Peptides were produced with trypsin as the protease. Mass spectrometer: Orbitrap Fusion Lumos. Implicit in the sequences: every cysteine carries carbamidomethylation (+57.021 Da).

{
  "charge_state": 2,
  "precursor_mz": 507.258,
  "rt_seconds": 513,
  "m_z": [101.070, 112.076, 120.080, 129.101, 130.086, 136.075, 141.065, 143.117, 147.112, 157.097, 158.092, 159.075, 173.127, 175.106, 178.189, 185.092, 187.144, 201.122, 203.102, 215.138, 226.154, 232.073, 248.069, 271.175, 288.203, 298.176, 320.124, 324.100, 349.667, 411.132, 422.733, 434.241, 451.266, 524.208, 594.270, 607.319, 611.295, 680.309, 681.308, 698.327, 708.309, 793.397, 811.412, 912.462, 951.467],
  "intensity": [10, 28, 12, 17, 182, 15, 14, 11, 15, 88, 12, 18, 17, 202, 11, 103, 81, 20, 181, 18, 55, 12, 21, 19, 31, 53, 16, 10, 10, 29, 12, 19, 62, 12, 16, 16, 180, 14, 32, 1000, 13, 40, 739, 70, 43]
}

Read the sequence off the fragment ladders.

Precursor (2+) at m/z 507.258: neutral mass 1012.501 Da.

Reading the y ions from the C-terminus, with water plus a proton (19.018) as the start:
y2 288.203: +269.185 = a gap, perhaps L/I + R
y3 451.266: +163.063 = Y
y4 611.295: +160.029 = C(+57.02)
y5 698.327: +87.032 = S
y6 811.412: +113.085 = L/I
y7 912.462: +101.050 = T
Delta mass, final y ion to intact peptide (MH+): 101.05 = T

These steps get as far as TTLSCY[269.185], leaving the gaps open. Mass does not tell L from I, so L stands for either.

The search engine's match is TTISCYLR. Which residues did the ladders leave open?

The gap of 269.185 is LR, calculated 269.185.
Peptide mass: 1012.501 Da (calculated).

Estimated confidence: 99%
Assigned peaks: {"immonium Y": 136.08, "y1-NH3": 158.09, "int IS-CO": 173.13, "a2": 175.11, "b2-H2O": 185.09, "int TI-CO": 187.14, "int IS": 201.12, "b2": 203.10, "int TI": 215.14, "int SC": 248.07, "y2-NH3": 271.18, "y2": 288.20, "b3-H2O": 298.18, "int CY": 324.10, "y5^2": 349.67, "int SCY": 411.13, "y3-NH3": 434.24, "y3": 451.27, "y4-NH3": 594.27, "y4": 611.30, "y5-NH3": 681.31, "y5": 698.33, "y6-H2O": 793.40, "y6": 811.41, "y7": 912.46}